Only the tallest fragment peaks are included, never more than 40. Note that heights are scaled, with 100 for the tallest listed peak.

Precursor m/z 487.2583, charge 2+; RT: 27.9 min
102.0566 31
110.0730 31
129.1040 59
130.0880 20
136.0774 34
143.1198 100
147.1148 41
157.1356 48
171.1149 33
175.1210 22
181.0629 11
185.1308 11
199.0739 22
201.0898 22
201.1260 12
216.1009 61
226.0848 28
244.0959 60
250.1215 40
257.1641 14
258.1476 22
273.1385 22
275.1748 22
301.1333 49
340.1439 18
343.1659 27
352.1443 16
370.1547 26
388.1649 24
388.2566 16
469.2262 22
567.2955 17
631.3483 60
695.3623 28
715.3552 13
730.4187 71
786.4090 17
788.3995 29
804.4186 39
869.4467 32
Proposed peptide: NEVNELQK
Estimated confidence: secure, 99%
Alternatives: none in contention
Monoisotopic mass: 972.4876 Da; Mass error: +14.8 ppm; Share of listed intensity explained: 42%; Bonds covered: 5 of 7; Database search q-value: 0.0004; Order taken from the database: N1-E2, N4-E5
Annotated peaks:
  102.0566 immonium E
  129.1040 y1-18
  130.0880 y1-17
  147.1148 y1
  216.1009 a2
  226.0848 b2-18
  244.0959 b2
  257.1641 y2-18
  258.1476 y2-17
  275.1748 y2
  343.1659 b3
  388.2566 y3
  631.3483 y5
  730.4187 y6

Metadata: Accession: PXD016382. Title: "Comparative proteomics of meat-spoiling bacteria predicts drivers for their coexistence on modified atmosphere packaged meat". The sample: material: bacterial cells; medium: meat simulation medium; time: exponential growth phase. Proteolytic enzyme: trypsin. The spectra come from Q Exactive HF-X, and fragmentation was by HCD.